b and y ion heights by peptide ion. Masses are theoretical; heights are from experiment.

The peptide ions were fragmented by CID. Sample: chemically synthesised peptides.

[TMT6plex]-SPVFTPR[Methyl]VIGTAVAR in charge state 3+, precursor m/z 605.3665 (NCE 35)
x=175.119 y=4 <y1>
x=287.669 y=3 <y6^2+>
x=317.202 y=21 <b1>
x=344.211 y=1 <y7^2+>
x=345.224 y=4 <y3>
x=414.255 y=2 <b2>
x=416.262 y=8 <y4>
x=478.804 y=2 <y9^2+>
x=513.323 y=18 <b3>
x=514.808 y=13 <b7^2+>
x=517.309 y=6 <y5>
x=527.330 y=20 <y10^2+>
x=564.342 y=7 <b8^2+>
x=574.331 y=32 <y6>
x=577.854 y=4 <y11^2+>
x=620.884 y=2 <b9^2+>
x=649.395 y=1 <b10^2+>
x=651.388 y=6 <y12^2+>
x=660.392 y=21 <b4>
x=687.415 y=31 <y7>
x=699.919 y=8 <b11^2+>
x=700.922 y=8 <y13^2+>
x=735.438 y=67 <b12^2+>
x=749.449 y=100 <y14^2+>
x=761.440 y=30 <b5>
x=784.972 y=81 <b13^2+>
x=786.483 y=32 <y8>
x=820.490 y=85 <b14^2+>
x=858.492 y=2 <b6>
x=1053.653 y=1 <y10>

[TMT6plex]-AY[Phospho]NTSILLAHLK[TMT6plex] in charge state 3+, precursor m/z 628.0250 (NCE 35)
x=188.642 y=2 <y1^2+>
x=245.184 y=2 <y2^2+>
x=301.207 y=4 <b1>
x=313.713 y=31 <y3^2+>
x=349.232 y=9 <y4^2+>
x=376.276 y=100 <y1>
x=405.774 y=22 <y5^2+>
x=462.316 y=11 <y6^2+>
x=489.360 y=83 <y2>
x=518.858 y=5 <y7^2+>
x=544.237 y=3 <b2>
x=562.374 y=4 <y8^2+>
x=612.898 y=25 <y9^2+>
x=697.456 y=82 <y4>
x=753.900 y=41 <b11^2+>
x=759.328 y=6 <b4>
x=791.434 y=2 <y11^2+>
x=810.540 y=21 <y5>
x=846.360 y=10 <b5>
x=923.624 y=6 <y6>
x=959.444 y=22 <b6>
x=1072.528 y=16 <b7>
x=1185.612 y=8 <b8>
x=1256.649 y=28 <b9>

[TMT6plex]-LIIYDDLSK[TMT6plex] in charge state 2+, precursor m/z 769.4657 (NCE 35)
x=343.254 y=64 <b1>
x=376.276 y=18 <y1>
x=456.338 y=77 <b2>
x=463.308 y=22 <y2>
x=541.800 y=11 <y7^2+>
x=569.422 y=54 <b3>
x=576.392 y=100 <y3>
x=598.342 y=1 <y8^2+>
x=691.419 y=84 <y4>
x=732.486 y=29 <b4>
x=806.446 y=32 <y5>
x=847.513 y=70 <b5>
x=962.540 y=84 <b6>
x=969.509 y=73 <y6>
x=1075.624 y=12 <b7>
x=1082.593 y=72 <y7>
x=1162.656 y=9 <b8>
x=1195.677 y=59 <y8>

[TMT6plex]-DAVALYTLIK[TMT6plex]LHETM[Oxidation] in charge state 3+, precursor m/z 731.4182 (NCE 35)
x=267.101 y=4 <y2>
x=345.197 y=2 <b1>
x=396.144 y=1 <y3>
x=416.234 y=2 <b2>
x=502.276 y=3 <y6^2+>
x=515.303 y=11 <b3>
x=533.202 y=13 <y4>
x=558.818 y=3 <y7^2+>
x=586.340 y=10 <b4>
x=615.360 y=1 <y8^2+>
x=646.286 y=11 <y5>
x=665.884 y=6 <y9^2+>
x=699.424 y=74 <b5>
x=773.984 y=92 <b10^2+>
x=830.526 y=100 <b11^2+>
x=839.476 y=2 <y12^2+>
x=862.487 y=8 <b6>
x=899.056 y=28 <b12^2+>
x=924.529 y=2 <y14^2+>
x=963.535 y=28 <b7>
x=1003.544 y=10 <y6>
x=1014.101 y=1 <b14^2+>
x=1076.619 y=3 <b8>
x=1116.628 y=3 <y7>
x=1189.703 y=3 <b9>

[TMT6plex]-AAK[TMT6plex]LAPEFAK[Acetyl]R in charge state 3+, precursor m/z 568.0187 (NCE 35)
x=175.119 y=3 <y1>
x=301.207 y=3 <b1>
x=345.224 y=2 <y2>
x=365.255 y=15 <b3^2+>
x=372.244 y=2 <b2>
x=395.216 y=3 <y6^2+>
x=416.262 y=2 <y3>
x=421.797 y=26 <b4^2+>
x=457.315 y=100 <b5^2+>
x=505.842 y=1 <b6^2+>
x=563.330 y=7 <y4>
x=570.363 y=2 <b7^2+>
x=643.897 y=16 <b8^2+>
x=665.906 y=3 <y9^2+>
x=679.416 y=19 <b9^2+>
x=692.373 y=2 <y5>
x=701.424 y=10 <y10^2+>
x=729.502 y=2 <b3>
x=764.469 y=9 <b10^2+>
x=789.425 y=38 <y6>
x=842.586 y=2 <b4>
x=860.462 y=7 <y7>
x=913.624 y=4 <b5>
x=973.547 y=2 <y8>

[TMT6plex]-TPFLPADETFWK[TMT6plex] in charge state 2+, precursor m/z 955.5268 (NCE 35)
x=331.218 y=14 <b1>
x=376.276 y=10 <y1>
x=562.355 y=17 <y2>
x=575.339 y=26 <b3>
x=611.819 y=4 <y8^2+>
x=668.361 y=2 <y9^2+>
x=688.423 y=36 <b4>
x=709.423 y=12 <y3>
x=790.422 y=4 <y11^2+>
x=810.471 y=16 <y4>
x=856.513 y=3 <b6>
x=939.514 y=12 <y5>
x=971.540 y=29 <b7>
x=1054.541 y=10 <y6>
x=1100.583 y=6 <b8>
x=1125.578 y=6 <y7>
x=1201.630 y=4 <b9>
x=1222.631 y=100 <y8>
x=1335.715 y=12 <y9>
x=1348.699 y=7 <b10>
x=1482.783 y=4 <y10>
x=1534.778 y=5 <b11>
x=1579.836 y=60 <y11>

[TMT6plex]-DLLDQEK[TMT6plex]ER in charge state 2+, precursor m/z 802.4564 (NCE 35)
x=345.197 y=14 <b1>
x=458.281 y=10 <b2>
x=459.764 y=10 <y5^2+>
x=517.277 y=2 <y6^2+>
x=571.365 y=8 <b3>
x=573.819 y=2 <y7^2+>
x=630.361 y=100 <y8^2+>
x=650.879 y=2 <b7^2+>
x=661.419 y=14 <y3>
x=686.392 y=80 <b4>
x=715.401 y=15 <b8^2+>
x=790.462 y=3 <y4>
x=814.451 y=2 <b5>
x=918.521 y=54 <y5>
x=943.493 y=8 <b6>
x=1033.548 y=10 <y6>
x=1146.632 y=7 <y7>
x=1259.716 y=9 <y8>
x=1300.751 y=1 <b7>
x=1429.794 y=12 <b8>

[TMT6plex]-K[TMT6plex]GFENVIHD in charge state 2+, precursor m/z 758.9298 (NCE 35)
x=271.104 y=17 <y2>
x=384.188 y=5 <y3>
x=460.784 y=3 <b4^2+>
x=517.805 y=17 <b5^2+>
x=567.340 y=54 <b6^2+>
x=587.428 y=6 <b1>
x=597.299 y=5 <y5>
x=623.882 y=100 <b7^2+>
x=644.450 y=1 <b2>
x=692.411 y=88 <b8^2+>
x=726.342 y=2 <y6>
x=791.518 y=2 <b3>
x=920.561 y=8 <b4>
x=930.432 y=3 <y8>
x=1034.604 y=7 <b5>
x=1133.672 y=24 <b6>
x=1246.756 y=55 <b7>

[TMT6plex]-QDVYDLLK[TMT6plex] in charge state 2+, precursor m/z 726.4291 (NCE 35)
x=358.229 y=12 <b1>
x=359.239 y=2 <y4^2+>
x=376.276 y=31 <y1>
x=473.256 y=68 <b2>
x=489.360 y=17 <y2>
x=490.305 y=3 <y6^2+>
x=572.324 y=25 <b3>
x=602.444 y=100 <y3>
x=735.387 y=7 <b4>
x=850.414 y=99 <b5>
x=880.534 y=27 <y5>
x=963.498 y=18 <b6>
x=979.603 y=46 <y6>
x=1076.583 y=25 <b7>
x=1094.630 y=24 <y7>

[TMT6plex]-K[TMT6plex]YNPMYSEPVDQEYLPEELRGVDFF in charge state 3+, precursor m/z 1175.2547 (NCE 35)
x=432.771 y=5 <b3^2+>
x=481.297 y=4 <b4^2+>
x=546.817 y=14 <b5^2+>
x=587.428 y=3 <b1>
x=628.349 y=18 <b6^2+>
x=671.865 y=11 <b7^2+>
x=736.386 y=52 <b8^2+>
x=740.373 y=4 <y6>
x=750.491 y=3 <b2>
x=784.913 y=12 <b9^2+>
x=834.447 y=14 <b10^2+>
x=853.457 y=9 <y7>
x=864.534 y=14 <b3>
x=871.425 y=3 <y14^2+>
x=891.960 y=64 <b11^2+>
x=955.990 y=18 <b12^2+>
x=961.587 y=1 <b4>
x=982.499 y=7 <y8>
x=1020.511 y=52 <b13^2+>
x=1026.999 y=13 <y17^2+>
x=1091.521 y=3 <y18^2+>
x=1092.628 y=16 <b5>
x=1102.043 y=88 <b14^2+>
x=1111.542 y=5 <y9>
x=1158.585 y=34 <b15^2+>
x=1208.595 y=100 <y10>
x=1255.691 y=11 <b6>
x=1271.632 y=5 <b17^2+>
x=1321.679 y=21 <y11>
x=1330.615 y=1 <y22^2+>
x=1336.154 y=5 <b18^2+>
x=1342.723 y=7 <b7>
x=1392.696 y=5 <b19^2+>
x=1470.746 y=7 <b20^2+>
x=1471.766 y=38 <b8>
x=1484.742 y=18 <y12>
x=1548.791 y=4 <b22^2+>
x=1606.305 y=2 <b23^2+>
x=1613.785 y=5 <y13>
x=1667.887 y=3 <b10>
x=1741.843 y=10 <y14>
x=1782.914 y=3 <b11>
x=1856.870 y=6 <y15>
x=1955.938 y=1 <y16>